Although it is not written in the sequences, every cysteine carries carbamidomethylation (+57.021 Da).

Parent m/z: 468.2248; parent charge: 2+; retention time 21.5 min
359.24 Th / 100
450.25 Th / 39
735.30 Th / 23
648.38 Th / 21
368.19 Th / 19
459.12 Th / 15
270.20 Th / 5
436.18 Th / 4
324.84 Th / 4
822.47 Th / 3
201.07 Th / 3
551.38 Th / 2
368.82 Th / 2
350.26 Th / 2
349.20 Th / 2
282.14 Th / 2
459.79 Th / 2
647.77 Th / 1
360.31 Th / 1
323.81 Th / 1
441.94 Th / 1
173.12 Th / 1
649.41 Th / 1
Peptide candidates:
1. LSSPDSSSR, 0.99
Theoretical neutral mass: 934.4356 Da
Precursor error: -0.6 ppm
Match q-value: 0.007
Measured neutral mass: 934.435 Da
Order taken from the database: S7-R9
Ions assigned:
* 201.07 = b2
* 270.20 = b3-H2O
* 324.84 = y6²⁺
* 349.20 = y3
* 359.24 = y7-H2O²⁺
* 368.19 = y7²⁺
* 436.18 = y4
* 459.12 = precursor-H2O²⁺
* 551.38 = y5
* 648.38 = y6
* 649.41 = y6 M+1
* 735.30 = y7
* 822.47 = y8

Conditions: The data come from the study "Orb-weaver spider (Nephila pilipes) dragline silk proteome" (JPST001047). The sample was obtained from Nephila pilipes. Conditions of this sample: material: dragline silk. The peptides result from digestion with trypsin. MS used: LTQ Orbitrap. Fragment masses are of low resolution, good to about 0.5 m/z.